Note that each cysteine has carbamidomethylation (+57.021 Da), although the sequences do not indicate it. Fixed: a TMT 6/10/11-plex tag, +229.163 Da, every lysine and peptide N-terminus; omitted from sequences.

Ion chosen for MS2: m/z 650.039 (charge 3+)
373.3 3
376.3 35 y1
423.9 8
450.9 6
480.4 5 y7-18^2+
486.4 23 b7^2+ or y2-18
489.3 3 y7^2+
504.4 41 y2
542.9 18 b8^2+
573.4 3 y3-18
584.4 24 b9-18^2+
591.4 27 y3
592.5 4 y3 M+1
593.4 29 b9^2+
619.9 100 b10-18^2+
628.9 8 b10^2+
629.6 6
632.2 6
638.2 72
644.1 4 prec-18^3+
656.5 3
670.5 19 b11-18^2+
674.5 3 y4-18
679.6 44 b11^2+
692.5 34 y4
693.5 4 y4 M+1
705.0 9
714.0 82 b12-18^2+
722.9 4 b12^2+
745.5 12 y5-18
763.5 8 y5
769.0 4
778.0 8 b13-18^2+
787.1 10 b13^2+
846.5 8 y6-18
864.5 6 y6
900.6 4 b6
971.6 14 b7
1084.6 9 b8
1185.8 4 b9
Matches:
1. LEAEDIALTATSQK, 99%
PTMs: only the fixed ones | Chemical formula: C79[13C]8H148N18[15N]2O29 | Monoisotopic mass: 1947.0930 Da | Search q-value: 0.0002 | From protein: Gamma-parvin (PARVG, Q9HBI0) | Protein positions: 90-103 | Order not shown by the fragments: L1-I6

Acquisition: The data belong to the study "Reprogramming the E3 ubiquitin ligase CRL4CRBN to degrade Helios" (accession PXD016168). Sampled organism(s): Homo sapiens. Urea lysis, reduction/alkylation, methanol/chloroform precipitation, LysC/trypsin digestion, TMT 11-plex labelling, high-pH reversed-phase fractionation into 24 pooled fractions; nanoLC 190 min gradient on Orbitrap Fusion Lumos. The sample: run type: fraction series; strain: Jurkat; material: cells; health: T-cell acute lymphoblastic leukemia cell line; time: 4 hours; tmt channels: vehicle (DMSO) x3, ALV1 1 µM, ALV2 1 µM; fraction: 23. enzyme=trypsin. Fragment spectra were generated by CID and measured on Orbitrap Fusion Lumos. Fragment tolerance: 0.5 m/z.